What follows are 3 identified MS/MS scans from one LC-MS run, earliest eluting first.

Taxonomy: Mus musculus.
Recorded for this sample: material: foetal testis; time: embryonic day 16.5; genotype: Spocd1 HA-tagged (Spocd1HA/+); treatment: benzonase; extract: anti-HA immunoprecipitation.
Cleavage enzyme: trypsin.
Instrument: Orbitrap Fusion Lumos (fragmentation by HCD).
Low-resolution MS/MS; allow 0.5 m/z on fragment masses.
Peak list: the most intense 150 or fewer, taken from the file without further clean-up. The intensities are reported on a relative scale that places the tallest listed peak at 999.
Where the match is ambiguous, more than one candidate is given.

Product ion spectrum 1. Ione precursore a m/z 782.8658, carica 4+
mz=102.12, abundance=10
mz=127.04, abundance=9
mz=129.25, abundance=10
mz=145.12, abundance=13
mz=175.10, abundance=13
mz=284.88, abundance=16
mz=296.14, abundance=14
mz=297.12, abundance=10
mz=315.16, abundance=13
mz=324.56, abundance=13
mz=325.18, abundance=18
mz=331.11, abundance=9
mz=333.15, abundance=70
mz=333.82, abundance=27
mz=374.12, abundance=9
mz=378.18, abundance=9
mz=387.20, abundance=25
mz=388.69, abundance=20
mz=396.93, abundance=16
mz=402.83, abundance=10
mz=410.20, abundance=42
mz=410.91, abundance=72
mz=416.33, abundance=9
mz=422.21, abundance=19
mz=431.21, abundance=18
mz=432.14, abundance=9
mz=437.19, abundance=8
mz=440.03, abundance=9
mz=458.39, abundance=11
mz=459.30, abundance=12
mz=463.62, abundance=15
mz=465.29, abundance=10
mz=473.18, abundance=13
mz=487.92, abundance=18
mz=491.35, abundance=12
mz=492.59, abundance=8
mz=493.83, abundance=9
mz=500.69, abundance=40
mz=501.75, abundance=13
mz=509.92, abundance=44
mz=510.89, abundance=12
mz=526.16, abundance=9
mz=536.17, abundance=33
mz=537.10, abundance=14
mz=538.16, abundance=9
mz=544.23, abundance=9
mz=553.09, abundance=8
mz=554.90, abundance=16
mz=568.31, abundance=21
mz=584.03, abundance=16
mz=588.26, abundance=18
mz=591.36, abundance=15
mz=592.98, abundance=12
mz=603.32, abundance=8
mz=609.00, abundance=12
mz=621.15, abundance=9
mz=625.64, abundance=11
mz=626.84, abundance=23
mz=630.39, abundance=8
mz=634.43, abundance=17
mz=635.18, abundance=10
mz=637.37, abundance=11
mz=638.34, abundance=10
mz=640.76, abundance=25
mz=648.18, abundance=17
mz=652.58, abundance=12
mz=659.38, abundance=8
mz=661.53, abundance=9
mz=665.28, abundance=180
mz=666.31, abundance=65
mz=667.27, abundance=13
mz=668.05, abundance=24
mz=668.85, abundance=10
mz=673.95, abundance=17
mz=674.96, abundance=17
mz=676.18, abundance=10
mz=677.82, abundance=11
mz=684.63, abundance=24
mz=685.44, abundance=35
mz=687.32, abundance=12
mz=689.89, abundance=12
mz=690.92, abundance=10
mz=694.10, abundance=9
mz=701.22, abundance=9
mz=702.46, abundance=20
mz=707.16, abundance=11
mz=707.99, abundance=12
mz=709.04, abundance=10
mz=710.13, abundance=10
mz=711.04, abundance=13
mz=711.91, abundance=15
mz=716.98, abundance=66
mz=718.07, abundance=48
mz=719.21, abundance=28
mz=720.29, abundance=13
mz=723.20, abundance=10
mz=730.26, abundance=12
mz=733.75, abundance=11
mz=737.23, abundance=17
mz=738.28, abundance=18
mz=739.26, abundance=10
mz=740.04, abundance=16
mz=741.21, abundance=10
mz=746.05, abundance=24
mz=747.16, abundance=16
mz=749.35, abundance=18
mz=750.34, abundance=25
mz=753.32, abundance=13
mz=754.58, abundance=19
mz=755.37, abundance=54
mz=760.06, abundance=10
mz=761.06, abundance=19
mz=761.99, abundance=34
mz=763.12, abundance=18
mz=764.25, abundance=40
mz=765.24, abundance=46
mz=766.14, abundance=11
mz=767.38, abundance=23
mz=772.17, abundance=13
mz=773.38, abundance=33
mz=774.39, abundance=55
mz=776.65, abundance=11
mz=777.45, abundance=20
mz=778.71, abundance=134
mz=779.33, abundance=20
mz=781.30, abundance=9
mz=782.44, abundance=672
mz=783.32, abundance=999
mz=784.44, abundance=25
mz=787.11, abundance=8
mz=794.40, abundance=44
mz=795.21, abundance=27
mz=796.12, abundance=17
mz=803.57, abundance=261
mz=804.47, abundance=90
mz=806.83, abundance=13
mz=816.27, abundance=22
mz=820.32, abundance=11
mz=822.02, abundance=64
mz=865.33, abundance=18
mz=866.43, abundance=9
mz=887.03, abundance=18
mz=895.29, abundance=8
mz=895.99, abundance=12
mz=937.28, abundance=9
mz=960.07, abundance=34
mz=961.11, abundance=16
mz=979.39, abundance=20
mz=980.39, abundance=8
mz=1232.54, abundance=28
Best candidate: RRPTTAHPTPC[+57.0215]QSDPSETENAEPHQQR as its M+1 isotope
P(correct): 99%
Competing matches: none close
Share of listed intensity explained: 21%
Bonds covered: 12 of 26
Protein match: SPOC domain-containing protein 1 (Spocd1, B1ASB6)
Peak labels: y1 +R 175.10, y3 +QQ 431.21, y5 +PH 665.28, y6 +E 794.40, y7 +A 865.33, y8 +N 979.39, y13^2 761.99, b3 +RRP 410.20, b7 820.32, b7^2 410.91, b9^2 +PT 509.92, b13^2 746.05, b14^2 +D 803.57, b14^3 536.17, b17^2 +PSE 960.07, b19^3 +TE 716.98, b22^2 +NAE 1232.54, b22^3 822.02, y6 isotope 795.21, y7 isotope 866.43, y8 isotope 980.39

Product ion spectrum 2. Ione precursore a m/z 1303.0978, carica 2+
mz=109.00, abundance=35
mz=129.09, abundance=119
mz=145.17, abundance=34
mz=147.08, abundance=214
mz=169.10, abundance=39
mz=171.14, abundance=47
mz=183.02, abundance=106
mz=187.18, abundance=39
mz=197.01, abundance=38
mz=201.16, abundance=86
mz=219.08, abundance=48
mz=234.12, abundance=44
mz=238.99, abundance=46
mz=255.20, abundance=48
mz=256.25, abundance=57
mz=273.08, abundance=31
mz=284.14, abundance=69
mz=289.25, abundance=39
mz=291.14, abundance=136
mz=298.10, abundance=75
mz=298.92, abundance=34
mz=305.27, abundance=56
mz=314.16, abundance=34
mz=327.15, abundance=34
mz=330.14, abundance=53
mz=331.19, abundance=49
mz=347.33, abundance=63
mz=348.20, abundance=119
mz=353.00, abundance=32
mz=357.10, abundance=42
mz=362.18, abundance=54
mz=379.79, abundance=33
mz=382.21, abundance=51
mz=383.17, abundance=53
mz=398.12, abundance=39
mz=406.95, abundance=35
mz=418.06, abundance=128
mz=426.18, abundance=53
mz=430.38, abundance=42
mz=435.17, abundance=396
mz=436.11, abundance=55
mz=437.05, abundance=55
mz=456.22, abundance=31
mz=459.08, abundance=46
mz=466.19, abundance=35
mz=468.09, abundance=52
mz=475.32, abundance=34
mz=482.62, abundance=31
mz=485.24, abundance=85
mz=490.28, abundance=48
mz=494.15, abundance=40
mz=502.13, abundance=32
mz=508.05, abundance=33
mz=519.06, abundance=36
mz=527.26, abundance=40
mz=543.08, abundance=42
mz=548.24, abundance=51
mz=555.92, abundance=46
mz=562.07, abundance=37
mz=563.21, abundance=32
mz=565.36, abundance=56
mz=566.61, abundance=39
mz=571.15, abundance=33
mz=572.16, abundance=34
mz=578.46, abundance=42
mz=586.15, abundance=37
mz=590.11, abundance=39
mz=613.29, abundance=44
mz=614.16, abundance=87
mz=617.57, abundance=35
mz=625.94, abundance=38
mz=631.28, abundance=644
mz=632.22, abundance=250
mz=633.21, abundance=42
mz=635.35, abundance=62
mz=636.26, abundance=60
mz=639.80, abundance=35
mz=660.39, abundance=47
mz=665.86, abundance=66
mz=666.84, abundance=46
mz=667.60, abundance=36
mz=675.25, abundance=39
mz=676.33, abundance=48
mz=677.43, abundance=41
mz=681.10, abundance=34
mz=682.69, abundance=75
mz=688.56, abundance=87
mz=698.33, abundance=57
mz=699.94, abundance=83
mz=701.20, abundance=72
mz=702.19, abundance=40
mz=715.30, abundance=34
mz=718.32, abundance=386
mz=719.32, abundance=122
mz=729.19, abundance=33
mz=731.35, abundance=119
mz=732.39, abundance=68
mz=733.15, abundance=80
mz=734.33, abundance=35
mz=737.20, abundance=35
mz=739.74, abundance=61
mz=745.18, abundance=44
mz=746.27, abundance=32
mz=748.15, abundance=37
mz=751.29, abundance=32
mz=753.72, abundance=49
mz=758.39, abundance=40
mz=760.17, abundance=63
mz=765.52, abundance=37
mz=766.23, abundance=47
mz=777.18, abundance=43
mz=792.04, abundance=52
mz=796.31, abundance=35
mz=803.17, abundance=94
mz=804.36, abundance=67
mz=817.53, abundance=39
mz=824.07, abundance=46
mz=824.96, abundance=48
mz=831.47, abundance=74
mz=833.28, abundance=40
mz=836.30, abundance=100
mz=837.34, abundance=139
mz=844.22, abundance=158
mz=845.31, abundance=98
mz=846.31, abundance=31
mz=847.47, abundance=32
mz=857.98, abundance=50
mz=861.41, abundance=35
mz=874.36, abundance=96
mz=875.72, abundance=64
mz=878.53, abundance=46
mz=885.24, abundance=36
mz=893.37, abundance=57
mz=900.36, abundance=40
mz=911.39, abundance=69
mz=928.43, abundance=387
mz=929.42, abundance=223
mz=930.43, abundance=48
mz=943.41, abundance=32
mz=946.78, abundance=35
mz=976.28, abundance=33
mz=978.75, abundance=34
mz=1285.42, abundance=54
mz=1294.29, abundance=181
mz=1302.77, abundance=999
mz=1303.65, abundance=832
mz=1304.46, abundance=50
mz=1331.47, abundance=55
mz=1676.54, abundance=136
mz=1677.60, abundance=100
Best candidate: TEEDRENTQIDDTEPLSPVSNSK as its M+1 isotope
P(correct): 98%
Competing matches: none close
Share of listed intensity explained: 33%
Bonds covered: 12 of 22
Peak labels: y1 +K 147.08, y2 +S 234.12, y3 +N 348.20, y4 +S 435.17, y6 +PV 631.28, y7 +S 718.32, y8 +L 831.47, y9 +P 928.43, y14^2 751.29, b6 760.17, b7 +N 874.36, b11 1331.47, b14 +DTE 1676.54, y1-H2O 129.09, y3-H2O 330.14, y4-NH3 418.06, y7-NH3 701.20, y9-NH3 911.39, b5-NH3 614.16, y4 isotope 436.11, y6 isotope 632.22, y7-NH3 isotope 702.19, y7 isotope 719.32, y9 isotope 929.42, b14 isotope 1677.60

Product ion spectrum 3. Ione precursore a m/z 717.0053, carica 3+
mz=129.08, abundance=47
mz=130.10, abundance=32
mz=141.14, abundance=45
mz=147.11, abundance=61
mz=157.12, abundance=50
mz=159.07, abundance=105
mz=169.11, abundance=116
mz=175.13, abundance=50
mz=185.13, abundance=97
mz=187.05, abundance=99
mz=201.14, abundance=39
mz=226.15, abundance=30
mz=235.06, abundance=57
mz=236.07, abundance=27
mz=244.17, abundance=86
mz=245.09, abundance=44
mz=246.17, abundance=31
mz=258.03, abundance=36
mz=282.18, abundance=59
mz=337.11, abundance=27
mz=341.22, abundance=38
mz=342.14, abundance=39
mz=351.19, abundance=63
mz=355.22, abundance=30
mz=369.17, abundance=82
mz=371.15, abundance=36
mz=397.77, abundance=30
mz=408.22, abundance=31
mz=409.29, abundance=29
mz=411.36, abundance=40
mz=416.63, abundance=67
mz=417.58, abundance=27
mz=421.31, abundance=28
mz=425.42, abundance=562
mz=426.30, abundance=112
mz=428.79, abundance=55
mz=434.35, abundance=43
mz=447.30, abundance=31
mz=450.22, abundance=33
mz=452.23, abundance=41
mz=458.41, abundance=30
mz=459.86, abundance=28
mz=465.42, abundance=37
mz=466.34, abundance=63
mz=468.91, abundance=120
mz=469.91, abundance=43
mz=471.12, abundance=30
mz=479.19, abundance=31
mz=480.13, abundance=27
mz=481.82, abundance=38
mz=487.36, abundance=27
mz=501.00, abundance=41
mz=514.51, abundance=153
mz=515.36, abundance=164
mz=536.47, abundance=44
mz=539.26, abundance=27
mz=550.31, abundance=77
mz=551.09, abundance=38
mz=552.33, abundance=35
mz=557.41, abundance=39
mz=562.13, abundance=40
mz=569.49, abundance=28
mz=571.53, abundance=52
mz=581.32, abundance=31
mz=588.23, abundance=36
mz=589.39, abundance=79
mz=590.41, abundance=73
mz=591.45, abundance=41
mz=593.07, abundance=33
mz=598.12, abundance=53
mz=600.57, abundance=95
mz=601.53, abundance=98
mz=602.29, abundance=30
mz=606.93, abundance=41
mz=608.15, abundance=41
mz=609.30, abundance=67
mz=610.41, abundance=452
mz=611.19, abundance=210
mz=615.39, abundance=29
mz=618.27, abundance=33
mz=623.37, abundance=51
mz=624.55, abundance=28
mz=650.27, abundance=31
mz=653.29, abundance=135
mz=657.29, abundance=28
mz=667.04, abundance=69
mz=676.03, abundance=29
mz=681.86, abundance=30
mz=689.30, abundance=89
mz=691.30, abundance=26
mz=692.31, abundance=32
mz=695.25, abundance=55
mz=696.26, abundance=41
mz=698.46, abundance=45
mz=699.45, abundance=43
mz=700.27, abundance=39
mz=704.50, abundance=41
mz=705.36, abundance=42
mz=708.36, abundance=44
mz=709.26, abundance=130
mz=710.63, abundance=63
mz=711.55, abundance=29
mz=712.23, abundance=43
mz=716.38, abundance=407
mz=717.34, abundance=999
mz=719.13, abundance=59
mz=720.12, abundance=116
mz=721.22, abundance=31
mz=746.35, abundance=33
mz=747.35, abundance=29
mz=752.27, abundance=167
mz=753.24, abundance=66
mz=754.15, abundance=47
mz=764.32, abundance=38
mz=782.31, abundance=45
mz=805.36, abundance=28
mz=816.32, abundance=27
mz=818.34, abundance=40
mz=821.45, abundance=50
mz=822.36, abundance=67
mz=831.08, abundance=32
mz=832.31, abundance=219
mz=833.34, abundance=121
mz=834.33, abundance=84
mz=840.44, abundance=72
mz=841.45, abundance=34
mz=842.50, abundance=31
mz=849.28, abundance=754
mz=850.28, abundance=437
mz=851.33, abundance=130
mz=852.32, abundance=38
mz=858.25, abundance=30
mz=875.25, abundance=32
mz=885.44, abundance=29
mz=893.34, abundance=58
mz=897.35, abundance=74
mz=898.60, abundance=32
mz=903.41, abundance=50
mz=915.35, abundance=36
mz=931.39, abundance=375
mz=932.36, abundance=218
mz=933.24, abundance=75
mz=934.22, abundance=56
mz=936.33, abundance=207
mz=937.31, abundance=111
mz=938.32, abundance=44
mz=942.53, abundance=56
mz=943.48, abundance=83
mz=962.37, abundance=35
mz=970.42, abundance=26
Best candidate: LAC[+57.0215]SRDEVPALSPGSC[+57.0215]C[+57.0215]LR as its M+1 isotope
P(correct): 99%
Competing matches: none close
Share of listed intensity explained: 31%
Bonds covered: 10 of 18
Protein match: Kielin/chordin-like protein (Kcp, Q3U492)
Peak labels: y1 +R 175.13, y5 695.25, y6 +G 752.27, y7 +P 849.28, y7^2 425.42, y8 +S 936.33, y11^2 +PAL 609.30, b2 +LA 185.13, b5 +C[+57.0215]SR 588.23, b7 +DE 832.31, b7^2 416.63, b8 +V 931.39, b8^2 466.34, b10^2 +PA 550.31, p-H2O^3 710.63, y6 isotope 753.24, b7 isotope 833.34, y7 isotope 850.28, b8 isotope 932.36, y8 isotope 937.31